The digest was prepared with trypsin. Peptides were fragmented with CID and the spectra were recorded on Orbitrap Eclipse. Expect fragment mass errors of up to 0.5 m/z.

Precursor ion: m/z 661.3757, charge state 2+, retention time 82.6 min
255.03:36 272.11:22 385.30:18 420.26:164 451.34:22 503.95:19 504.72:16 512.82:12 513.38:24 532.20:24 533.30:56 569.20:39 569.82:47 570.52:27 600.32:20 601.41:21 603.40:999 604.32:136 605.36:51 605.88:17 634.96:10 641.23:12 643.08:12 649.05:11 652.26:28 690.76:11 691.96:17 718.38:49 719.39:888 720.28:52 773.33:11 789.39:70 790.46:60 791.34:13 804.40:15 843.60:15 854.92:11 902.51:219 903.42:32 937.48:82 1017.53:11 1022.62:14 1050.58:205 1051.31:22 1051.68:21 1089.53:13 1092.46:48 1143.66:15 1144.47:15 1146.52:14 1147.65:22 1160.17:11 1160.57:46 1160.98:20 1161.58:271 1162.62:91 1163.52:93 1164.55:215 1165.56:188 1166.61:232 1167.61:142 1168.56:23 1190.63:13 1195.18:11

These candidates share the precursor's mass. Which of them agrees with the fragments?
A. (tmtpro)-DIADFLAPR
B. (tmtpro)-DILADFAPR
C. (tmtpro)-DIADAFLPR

The answer is C. Matched b and y ions by option: 12 for A, 9 for B and 15 for C.

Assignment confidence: 0.99
Fragment annotation:
  272.11 y2
  385.30 y3
  532.20 y4
  603.40 y5
  718.38 y6
  789.39 y7
  902.51 y8
  420.26 b1
  533.30 b2
  604.32 b3
  719.39 b4
  790.46 b5
  937.48 b6
  1050.58 b7
  1147.65 b8
  605.36 b3 iso1
  720.28 b4 iso1
  791.34 b5 iso1
  903.42 y8 iso1